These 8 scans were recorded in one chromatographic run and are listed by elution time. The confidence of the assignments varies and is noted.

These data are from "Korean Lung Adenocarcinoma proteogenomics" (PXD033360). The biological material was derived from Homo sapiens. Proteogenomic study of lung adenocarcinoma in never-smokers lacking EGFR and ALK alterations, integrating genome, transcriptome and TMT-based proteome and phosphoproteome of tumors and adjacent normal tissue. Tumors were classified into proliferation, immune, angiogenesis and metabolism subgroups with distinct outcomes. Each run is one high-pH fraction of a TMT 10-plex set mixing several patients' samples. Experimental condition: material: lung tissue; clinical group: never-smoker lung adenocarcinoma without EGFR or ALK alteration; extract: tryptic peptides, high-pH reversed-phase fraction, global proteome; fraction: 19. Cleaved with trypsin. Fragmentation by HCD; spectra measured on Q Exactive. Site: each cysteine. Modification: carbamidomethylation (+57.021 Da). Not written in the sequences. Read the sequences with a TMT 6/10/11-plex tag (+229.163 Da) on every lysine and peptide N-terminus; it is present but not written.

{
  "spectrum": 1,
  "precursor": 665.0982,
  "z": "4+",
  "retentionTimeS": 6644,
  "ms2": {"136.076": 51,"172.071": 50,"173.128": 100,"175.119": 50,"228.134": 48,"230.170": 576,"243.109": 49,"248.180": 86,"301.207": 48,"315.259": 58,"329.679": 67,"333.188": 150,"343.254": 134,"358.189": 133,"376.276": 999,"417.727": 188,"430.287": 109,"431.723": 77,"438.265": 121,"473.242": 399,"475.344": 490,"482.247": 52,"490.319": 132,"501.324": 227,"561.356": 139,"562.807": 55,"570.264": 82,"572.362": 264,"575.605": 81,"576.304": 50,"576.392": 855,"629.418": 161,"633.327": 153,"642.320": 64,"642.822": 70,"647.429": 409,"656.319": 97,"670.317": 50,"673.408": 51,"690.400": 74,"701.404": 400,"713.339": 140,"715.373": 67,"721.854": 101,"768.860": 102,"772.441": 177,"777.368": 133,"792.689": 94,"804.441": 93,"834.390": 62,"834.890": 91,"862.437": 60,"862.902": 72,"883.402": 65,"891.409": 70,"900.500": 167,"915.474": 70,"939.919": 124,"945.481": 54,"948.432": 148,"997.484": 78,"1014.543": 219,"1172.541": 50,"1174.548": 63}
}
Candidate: LSAAEAQNHCNQNGGNLATVK via the M+2 peak
Match confidence: 0.99
Share of listed intensity explained: 67%; Protein match: Complement component C1q receptor (CD93, Q9NPY3); Order not fixed by the main ion series: none
Peak assignments: {"y1": 376.28, "y3": 576.39, "whole tag": 230.17, "y2": 475.34, "y4": 647.43, "b5": 701.40, "b4": 572.36, "b3": 501.32, "b8": 1014.54, "b6": 772.44, "b7": 900.50, "y4-18": 629.42, "b16^2+": 948.43, "b11^2+": 713.34, "b1": 343.25, "b12^2+": 777.37, "b16-17^2+": 939.92, "b2": 430.29, "b12-17^2+": 768.86, "b10^2+": 656.32, "b13^2+ 13C": 834.89, "b14^2+": 862.90, "b15^2+": 891.41, "b13^2+": 834.39, "a1": 315.26, "a5": 673.41, "int(NG)": 172.07, "b9^2+": 576.30, "int(QN)": 243.11, "int(NL)": 228.13}

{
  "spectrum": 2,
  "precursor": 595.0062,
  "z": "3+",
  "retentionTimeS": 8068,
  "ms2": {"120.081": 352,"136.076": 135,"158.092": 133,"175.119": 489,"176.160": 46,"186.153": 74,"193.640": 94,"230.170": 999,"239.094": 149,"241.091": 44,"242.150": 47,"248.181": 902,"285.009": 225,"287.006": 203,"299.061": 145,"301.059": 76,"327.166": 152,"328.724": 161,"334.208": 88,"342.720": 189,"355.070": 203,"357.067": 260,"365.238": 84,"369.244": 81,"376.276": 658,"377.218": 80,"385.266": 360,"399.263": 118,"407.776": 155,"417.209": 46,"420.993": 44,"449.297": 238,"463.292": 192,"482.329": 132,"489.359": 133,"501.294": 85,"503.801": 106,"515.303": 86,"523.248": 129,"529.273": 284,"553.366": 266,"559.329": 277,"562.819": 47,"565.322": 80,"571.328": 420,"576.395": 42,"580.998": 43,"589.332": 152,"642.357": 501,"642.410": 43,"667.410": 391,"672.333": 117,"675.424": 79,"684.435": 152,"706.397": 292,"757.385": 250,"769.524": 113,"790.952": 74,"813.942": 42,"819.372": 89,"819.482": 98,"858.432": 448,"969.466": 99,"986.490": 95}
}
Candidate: RIANLQTDLSD(-18.01)GLR
Match confidence: 0.50
Lower-ranked matches: RIANLQTDLS(-18.01)DGLR, 0.35; something unlisted, 0.15
The peaks do not settle the modification site.
Protein match: Filamin-A (FLNA, P21333)
Peak assignments (best match): {"whole tag": 230.17, "y6": 642.36, "y1": 175.12, "y8": 858.43, "b8^2+": 571.33, "b4-17": 667.41, "y5": 529.27, "b3-17": 553.37, "y7": 757.39, "b6^2+": 463.29, "b4^2+": 342.72, "p-17^3+": 589.33, "b4": 684.44, "y1-17": 158.09, "b2-17": 482.33, "b5^2+": 399.26, "y9-17": 969.47, "y9": 986.49, "b1^2+": 193.64, "b4-17^2+": 334.21, "b8-17^2+": 562.82}

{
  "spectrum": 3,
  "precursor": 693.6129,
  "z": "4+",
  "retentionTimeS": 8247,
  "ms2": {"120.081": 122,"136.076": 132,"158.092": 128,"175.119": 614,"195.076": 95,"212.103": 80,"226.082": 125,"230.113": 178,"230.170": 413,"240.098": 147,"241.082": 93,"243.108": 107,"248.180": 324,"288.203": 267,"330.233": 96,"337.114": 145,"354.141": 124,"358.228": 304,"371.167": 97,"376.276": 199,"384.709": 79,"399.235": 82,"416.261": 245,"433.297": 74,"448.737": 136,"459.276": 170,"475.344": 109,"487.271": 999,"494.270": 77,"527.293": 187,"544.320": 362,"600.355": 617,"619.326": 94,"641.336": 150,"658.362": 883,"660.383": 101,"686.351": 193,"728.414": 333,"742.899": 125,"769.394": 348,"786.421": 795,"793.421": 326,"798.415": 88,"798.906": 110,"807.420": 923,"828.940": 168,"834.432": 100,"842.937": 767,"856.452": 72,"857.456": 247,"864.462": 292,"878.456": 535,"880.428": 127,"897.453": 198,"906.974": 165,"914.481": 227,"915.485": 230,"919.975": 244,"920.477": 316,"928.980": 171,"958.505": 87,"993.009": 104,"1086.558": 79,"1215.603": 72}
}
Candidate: QELQETQERLEAATQQNQQLR via the M+1 peak
Match confidence: 0.99
Share of listed intensity explained: 80%; Protein match: Golgin subfamily A member 2 (GOLGA2, Q08379); Order not fixed by the main ion series: none
Peak assignments: {"b2": 487.27, "b11^2+": 807.42, "y5": 658.36, "y6": 786.42, "b12^2+": 842.94, "b3": 600.36, "y1": 175.12, "b13^2+": 878.46, "whole tag": 230.17, "y4": 544.32, "y6-17": 769.39, "b4": 728.41, "b14-18^2+ 13C": 920.48, "b1": 358.23, "y2": 288.20, "b5": 857.46, "y3": 416.26, "b14-18^2+": 919.98, "y7 13C": 915.49, "y7": 914.48, "y7-17": 897.45, "b9^2+": 686.35, "y4-17": 527.29, "int(TQ)": 230.11, "b14^2+": 928.98, "a2": 459.28, "y15^2+": 906.97, "y5-17": 641.34, "y1-17": 158.09, "b10^2+": 742.90, "b11-17^2+": 798.91, "int(QN)": 243.11, "b15^2+": 993.01, "b12-17^2+": 834.43, "int(QQN)": 371.17, "a1": 330.23, "b11-18^2+": 798.42, "b6": 958.51, "y3-17": 399.24, "int(TQ-18)": 212.10, "b7": 1086.56, "b8": 1215.60}

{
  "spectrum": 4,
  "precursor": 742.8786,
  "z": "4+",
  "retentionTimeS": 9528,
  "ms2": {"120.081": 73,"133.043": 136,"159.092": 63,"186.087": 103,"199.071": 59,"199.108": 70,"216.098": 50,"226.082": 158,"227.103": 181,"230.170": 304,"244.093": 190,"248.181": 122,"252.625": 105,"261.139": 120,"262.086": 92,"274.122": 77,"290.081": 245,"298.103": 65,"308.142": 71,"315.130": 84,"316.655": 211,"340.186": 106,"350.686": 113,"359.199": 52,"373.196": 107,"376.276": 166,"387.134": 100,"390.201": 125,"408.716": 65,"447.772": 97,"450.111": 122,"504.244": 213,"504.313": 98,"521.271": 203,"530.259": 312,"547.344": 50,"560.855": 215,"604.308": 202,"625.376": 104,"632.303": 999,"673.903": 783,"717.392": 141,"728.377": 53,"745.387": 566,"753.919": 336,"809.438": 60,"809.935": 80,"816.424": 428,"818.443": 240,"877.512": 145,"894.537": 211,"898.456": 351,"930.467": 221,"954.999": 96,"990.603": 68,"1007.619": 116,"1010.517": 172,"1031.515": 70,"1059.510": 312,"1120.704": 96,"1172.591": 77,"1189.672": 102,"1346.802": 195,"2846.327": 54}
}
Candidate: CNQIANELCECPELLGSAFRK via the M+1 peak
Match confidence: 0.99
Share of listed intensity explained: 82%; Protein match: Glutamate--cysteine ligase catalytic subunit (GCLC, P48506); Order not fixed by the main ion series: G16-R20
Peak assignments: {"b3": 632.30, "y10^2+": 673.90, "b4": 745.39, "b5": 816.42, "y13^2+": 898.46, "y11^2+": 753.92, "b7": 1059.51, "whole tag": 230.17, "int(CE)": 290.08, "y12^2+": 818.44, "b6": 930.47, "y8^2+": 560.86, "b2": 504.24, "y6": 894.54, "a3": 604.31, "y10": 1346.80, "int(NE)": 244.09, "int(PE)": 227.10, "y15-18^2+": 1010.52, "y1": 376.28, "int(NE-18)": 226.08, "y6-17": 877.51, "a4": 717.39, "Imm-C(cam)": 133.04, "b1": 390.20, "int(CEC)": 450.11, "y7": 1007.62, "int(PEL)": 340.19, "y9^2+": 625.38, "int(AN)": 186.09, "int(ECP)": 387.13, "y7^2+": 504.31, "y6^2+": 447.77, "y8": 1120.70, "y14^2+": 955.00, "int(CE-28)": 262.09, "int(ANE)": 315.13, "y12-18^2+ 13C": 809.94, "int(LC)": 274.12, "b8": 1172.59, "Imm-F": 120.08, "a7": 1031.52, "int(PE-28)": 199.11, "y7-17": 990.60, "y12-18^2+": 809.44, "int(GSA)": 216.10}

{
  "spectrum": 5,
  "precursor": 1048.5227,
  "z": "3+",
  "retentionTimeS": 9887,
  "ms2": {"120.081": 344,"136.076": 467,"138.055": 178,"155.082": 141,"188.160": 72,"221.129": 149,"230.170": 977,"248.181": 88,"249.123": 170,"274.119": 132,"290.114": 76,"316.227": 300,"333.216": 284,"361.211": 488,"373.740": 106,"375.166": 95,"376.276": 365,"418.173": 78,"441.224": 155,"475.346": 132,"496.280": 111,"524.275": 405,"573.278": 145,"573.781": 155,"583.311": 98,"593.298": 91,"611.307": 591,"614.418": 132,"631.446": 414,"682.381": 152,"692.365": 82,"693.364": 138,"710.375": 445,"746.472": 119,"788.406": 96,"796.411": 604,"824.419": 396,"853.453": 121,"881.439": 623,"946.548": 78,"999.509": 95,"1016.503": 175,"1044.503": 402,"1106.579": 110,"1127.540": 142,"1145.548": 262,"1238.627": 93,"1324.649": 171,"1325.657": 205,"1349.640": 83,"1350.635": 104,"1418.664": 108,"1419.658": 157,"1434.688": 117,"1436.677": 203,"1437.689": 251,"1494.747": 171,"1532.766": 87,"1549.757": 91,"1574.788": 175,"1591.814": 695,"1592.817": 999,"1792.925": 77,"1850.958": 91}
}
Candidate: MYSVNGYTFGSLPGLSMCAEDRVK via the M+3 peak
Match confidence: 0.99
Share of listed intensity explained: 86%; Protein match: Ceruloplasmin (CP, P00450); Order not fixed by the main ion series: F9-G10, P13-L15, S16-M17, A19-E20
Peak assignments: {"y12 13C": 1592.82, "whole tag": 230.17, "y12": 1591.81, "b6": 881.44, "y12^2+": 796.41, "b3": 611.31, "b1": 361.21, "Imm-Y": 136.08, "b4": 710.38, "y3": 631.45, "b2": 524.28, "b7": 1044.50, "b5": 824.42, "y1": 376.28, "Imm-F": 120.08, "y3^2+": 316.23, "a1": 333.22, "b8": 1145.55, "b11 13C": 1437.69, "y9 13C": 1325.66, "b11": 1436.68, "y12-17": 1574.79, "a7": 1016.50, "y9": 1324.65, "int(TF)": 249.12, "b11-17": 1419.66, "a4": 682.38, "int(TF-28)": 221.13, "b8-18": 1127.54, "int(PG)": 155.08, "b4-18 13C": 693.36, "y3-17": 614.42, "y2": 475.35, "y4": 746.47, "a2": 496.28, "y7": 1106.58, "b11-18": 1418.66, "y4^2+": 373.74, "b10 13C": 1350.64, "a3": 583.31, "b3-18": 593.30, "b12": 1549.76, "b10": 1349.64, "b4-18": 692.37, "y6": 946.55}

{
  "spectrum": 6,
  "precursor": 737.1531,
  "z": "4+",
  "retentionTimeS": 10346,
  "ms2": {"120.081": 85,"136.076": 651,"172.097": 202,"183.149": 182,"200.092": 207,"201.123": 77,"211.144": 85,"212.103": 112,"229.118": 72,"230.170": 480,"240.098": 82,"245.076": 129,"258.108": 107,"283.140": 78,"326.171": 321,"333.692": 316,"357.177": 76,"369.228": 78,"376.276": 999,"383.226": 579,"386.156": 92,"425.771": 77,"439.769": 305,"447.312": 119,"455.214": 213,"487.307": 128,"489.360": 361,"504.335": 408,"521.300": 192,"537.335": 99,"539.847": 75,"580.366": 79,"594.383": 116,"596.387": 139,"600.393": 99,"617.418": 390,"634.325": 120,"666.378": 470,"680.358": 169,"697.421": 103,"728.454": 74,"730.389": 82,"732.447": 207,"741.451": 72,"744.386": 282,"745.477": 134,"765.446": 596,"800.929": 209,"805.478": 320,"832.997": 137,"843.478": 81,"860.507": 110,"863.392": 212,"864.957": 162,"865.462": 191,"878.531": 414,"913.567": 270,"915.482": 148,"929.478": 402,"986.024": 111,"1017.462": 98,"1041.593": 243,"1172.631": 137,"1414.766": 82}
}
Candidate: STTDNDVRIQQLQEILQ(+0.98)DLQK via the M+1 peak
Match confidence: 0.75
Lower-ranked matches: STTDNDVRIQQLQEILQDLQK via the M+2 peak, 0.15
The 1 Da shift has two readings: isotope or deamidation.
Protein match: Ankycorbin (RAI14, Q9P0K7)
Peak assignments (best match): {"y1": 376.28, "whole tag": 230.17, "y2": 504.34, "b14^2+": 929.48, "y3": 617.42, "b11^2+": 744.39, "b6": 863.39, "b12^2+": 800.93, "y4": 732.45, "b13^2+ 13C": 865.46, "b10^2+": 680.36, "b13^2+": 864.96, "y2-17": 487.31, "b4": 634.33, "b15^2+": 986.02, "y3-17": 600.39, "y5-18": 843.48, "int(DLQ)": 357.18}

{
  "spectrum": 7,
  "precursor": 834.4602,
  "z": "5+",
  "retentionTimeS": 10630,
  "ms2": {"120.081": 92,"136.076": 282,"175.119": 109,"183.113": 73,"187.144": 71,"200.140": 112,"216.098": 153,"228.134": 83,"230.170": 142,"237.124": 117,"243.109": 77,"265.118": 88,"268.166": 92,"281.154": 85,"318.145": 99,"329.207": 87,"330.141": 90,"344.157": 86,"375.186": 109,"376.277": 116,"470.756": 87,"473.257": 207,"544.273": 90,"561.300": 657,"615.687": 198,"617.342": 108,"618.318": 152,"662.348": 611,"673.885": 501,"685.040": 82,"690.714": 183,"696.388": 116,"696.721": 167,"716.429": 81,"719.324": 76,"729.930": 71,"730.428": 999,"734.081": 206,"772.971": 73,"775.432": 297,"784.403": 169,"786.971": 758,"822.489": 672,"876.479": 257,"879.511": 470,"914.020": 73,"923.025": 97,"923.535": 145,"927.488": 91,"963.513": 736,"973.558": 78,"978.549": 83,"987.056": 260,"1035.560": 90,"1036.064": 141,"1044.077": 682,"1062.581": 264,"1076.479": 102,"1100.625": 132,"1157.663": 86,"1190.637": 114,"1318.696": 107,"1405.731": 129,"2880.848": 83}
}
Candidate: NEPVDRPPVLLIANSQNILATYLSGAQVSTITPTSTR via the M+2 peak
Match confidence: 0.99
Share of listed intensity explained: 81%; Protein match: Prolow-density lipoprotein receptor-related protein 1 (LRP1, Q07954); Order not fixed by the main ion series: N1-E2, P3-D5, P7-V9, A20-L23, G25-A26, P33-T36
Peak assignments: {"b11^2+": 730.43, "b12^2+": 786.97, "y9": 963.51, "b17^2+": 1044.08, "b13^2+": 822.49, "y5": 561.30, "y6": 662.35, "b10^2+": 673.89, "b14^2+": 879.51, "y7": 775.43, "Imm-Y": 136.08, "y10": 1062.58, "b16^2+": 987.06, "y8": 876.48, "b2": 473.26, "b5": 784.40, "int(SQ)": 216.10, "b15^2+ 13C": 923.54, "whole tag": 230.17, "b17-17^2+ 13C": 1036.06, "b18^2+": 1100.63, "y14": 1405.73, "int(TY-28)": 237.12, "y11": 1190.64, "int(NI-28)": 200.14, "y1": 175.12, "b9^2+": 617.34, "y13": 1318.70, "b15^2+": 923.03, "y18^2+": 927.49, "int(NSQ)": 330.14, "y5-17": 544.27, "b17-17^2+": 1035.56, "int(TY)": 265.12, "b6^2+": 470.76, "int(SGAQ)": 344.16, "y5^2+": 281.15, "b16-17^2+": 978.55, "int(NI)": 228.13, "int(QN)": 243.11, "b15-18^2+": 914.02}

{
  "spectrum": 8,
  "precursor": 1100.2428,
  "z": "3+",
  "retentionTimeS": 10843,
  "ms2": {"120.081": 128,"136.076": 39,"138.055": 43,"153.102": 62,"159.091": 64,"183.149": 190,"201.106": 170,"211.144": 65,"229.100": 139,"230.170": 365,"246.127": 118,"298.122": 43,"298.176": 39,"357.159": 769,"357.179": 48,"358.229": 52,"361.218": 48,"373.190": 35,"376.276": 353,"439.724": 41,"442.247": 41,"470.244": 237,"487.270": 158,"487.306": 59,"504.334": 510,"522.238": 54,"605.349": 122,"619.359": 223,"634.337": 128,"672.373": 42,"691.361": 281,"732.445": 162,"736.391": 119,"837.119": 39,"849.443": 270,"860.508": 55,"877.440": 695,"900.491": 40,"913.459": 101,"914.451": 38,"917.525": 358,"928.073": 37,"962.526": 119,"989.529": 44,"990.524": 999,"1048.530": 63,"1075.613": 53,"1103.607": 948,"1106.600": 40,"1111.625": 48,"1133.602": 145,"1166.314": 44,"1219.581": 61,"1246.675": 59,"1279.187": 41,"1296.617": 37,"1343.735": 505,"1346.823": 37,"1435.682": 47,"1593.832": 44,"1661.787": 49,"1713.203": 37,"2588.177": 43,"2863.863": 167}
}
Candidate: QEFGWLIPMQLMSYPLSEGQLDQK via the M+2 peak
Match confidence: 0.98
Share of listed intensity explained: 84%; Protein match: Liver carboxylesterase 1 (CES1, P23141); Order not fixed by the main ion series: P8-M12, S13-Y14, S17-E18
Peak assignments: {"b6": 990.52, "b7": 1103.61, "int(PMQ)": 357.16, "b5": 877.44, "y2": 504.33, "y10": 1343.74, "whole tag": 230.17, "y6": 917.53, "y1": 376.28, "b4": 691.36, "a5": 849.44, "b2-17": 470.24, "y3": 619.36, "int(IP-28)": 183.15, "int(PM-28)": 201.11, "y4": 732.45, "b2": 487.27, "y8": 1133.60, "int(PM)": 229.10, "Imm-F": 120.08, "b3": 634.34, "a6": 962.53, "int(IP)": 211.14, "Imm-W": 159.09, "y9": 1246.68, "y2-17": 487.31, "y5": 860.51, "a7": 1075.61, "b1": 358.23, "int(QLD)": 357.18, "y12": 1593.83, "y10^2+": 672.37, "y6-17": 900.49, "Imm-Y": 136.08, "int(PLS)": 298.18, "int(MQL)": 373.19}